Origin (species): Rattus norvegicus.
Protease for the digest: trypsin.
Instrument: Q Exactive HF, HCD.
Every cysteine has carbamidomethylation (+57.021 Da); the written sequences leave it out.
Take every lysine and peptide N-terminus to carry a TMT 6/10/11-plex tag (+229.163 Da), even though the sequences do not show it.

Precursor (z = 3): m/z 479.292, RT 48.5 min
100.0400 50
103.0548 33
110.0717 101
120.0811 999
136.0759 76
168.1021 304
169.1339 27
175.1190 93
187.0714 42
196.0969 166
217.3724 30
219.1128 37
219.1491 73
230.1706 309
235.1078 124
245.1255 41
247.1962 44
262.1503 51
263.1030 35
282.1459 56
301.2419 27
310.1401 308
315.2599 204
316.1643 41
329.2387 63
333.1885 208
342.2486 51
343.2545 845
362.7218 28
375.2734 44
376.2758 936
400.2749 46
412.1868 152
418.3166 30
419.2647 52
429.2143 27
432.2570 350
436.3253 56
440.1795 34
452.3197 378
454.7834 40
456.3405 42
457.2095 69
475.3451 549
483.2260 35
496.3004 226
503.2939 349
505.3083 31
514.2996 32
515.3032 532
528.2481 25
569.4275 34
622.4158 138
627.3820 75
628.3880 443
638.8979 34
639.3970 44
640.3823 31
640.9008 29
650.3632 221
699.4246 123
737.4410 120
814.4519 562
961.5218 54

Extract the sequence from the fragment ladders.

The neutral mass of the precursor (m/z 479.292, 3+) is 1434.854 Da.

y series from the C-terminal end, starting value H2O + H+ (19.018):
y1 376.2758: +357.2580 = K(+229.16)
y2 475.3451: +99.0693 = V
y3 622.4158: +147.0707 = F
y4 737.4410: +115.0252 = D
Difference between MH+ and the last y ion: 698.42 = unidentified residues

b ladder as read from the N-terminus, with a proton (1.007) as the base:
b1 329.2387: +328.2314 = V with the terminal +229.16
b2 400.2749: +71.0362 = A
b3 515.3032: +115.0283 = D
b4 628.3880: +113.0848 = L/I
b5 699.4246: +71.0366 = A
b6 814.4519: +115.0273 = D
b7 961.5218: +147.0699 = F
What is left from the last b ion to MH+ less water: 456.33 = a gap that may be K(+229.16) + V (this step gives no order)

Matched peptide: VADLADFVK. Calculated mass: 1434.849 Da. Caveat: nothing in these steps tells L from I.

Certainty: firm
Peak assignments:
120.08: imm F
376.28: y1
814.45: b6
475.35: y2
515.30: b3
628.39: b4
230.17: whole tag
622.42: y3
235.11: internal DF-28
699.42: b5
737.44: y4
329.24: b1
961.52: b7
400.27: b2
187.07: internal AD
263.10: internal DF
301.24: a1